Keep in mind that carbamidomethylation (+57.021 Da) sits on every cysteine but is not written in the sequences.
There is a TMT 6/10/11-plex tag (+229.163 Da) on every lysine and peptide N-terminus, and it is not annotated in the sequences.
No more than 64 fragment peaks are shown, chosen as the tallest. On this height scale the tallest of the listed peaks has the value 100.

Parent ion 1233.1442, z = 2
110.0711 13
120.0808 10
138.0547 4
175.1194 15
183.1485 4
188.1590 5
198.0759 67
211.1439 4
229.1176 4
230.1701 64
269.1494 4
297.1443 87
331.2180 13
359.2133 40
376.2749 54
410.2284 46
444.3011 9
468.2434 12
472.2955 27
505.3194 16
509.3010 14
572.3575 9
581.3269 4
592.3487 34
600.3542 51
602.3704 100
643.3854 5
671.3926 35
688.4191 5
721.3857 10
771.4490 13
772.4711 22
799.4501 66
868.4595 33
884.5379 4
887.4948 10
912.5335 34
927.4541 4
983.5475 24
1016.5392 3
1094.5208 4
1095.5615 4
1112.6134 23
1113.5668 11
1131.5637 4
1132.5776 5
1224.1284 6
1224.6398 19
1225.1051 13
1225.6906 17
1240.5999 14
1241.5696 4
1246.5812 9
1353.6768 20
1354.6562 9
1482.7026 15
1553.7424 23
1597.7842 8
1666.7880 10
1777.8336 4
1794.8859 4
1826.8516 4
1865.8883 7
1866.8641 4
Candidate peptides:
1. ELQAQIAELQEDFESEK (confident, 99%)
Mass error: -0.0 ppm | Explained intensity: 54% | Bonds covered: 14 of 16 | Species: Homo sapiens | Precursor neutral mass: 2464.274 Da | Residues whose order the peaks leave open: Q10-D12
Identified fragments:
120.08	immonium F
230.17	cleaved tag
331.22	a1
359.21	b1
376.27	y1
444.30	a2
472.30	b2
505.32	y2
572.36	a3
592.35	y3
600.35	b3
671.39	b4
721.39	y4
799.45	b5
868.46	y5
884.54	a6
912.53	b6
1094.52	y7-H2O
1112.61	b8
1224.13	prec-H2O++
1224.64	prec-NH3++
1225.69	b9
1240.60	y8
1353.68	y9
1482.70	y10
1553.74	y11
1794.89	y13

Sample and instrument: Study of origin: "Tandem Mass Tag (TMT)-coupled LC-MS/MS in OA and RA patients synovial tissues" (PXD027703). Taxonomy: Homo sapiens. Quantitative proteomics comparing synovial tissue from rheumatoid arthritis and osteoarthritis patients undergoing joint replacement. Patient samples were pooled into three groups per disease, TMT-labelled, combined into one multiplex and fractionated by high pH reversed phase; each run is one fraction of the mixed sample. Conditions of this sample: run type: fraction series; material: synovial tissue; mixed groups: rheumatoid arthritis pools and osteoarthritis pools; extract: high pH reversed-phase peptide fraction. Enzymatic digestion was performed using trypsin. MS/MS on Q Exactive, fragmentation by HCD.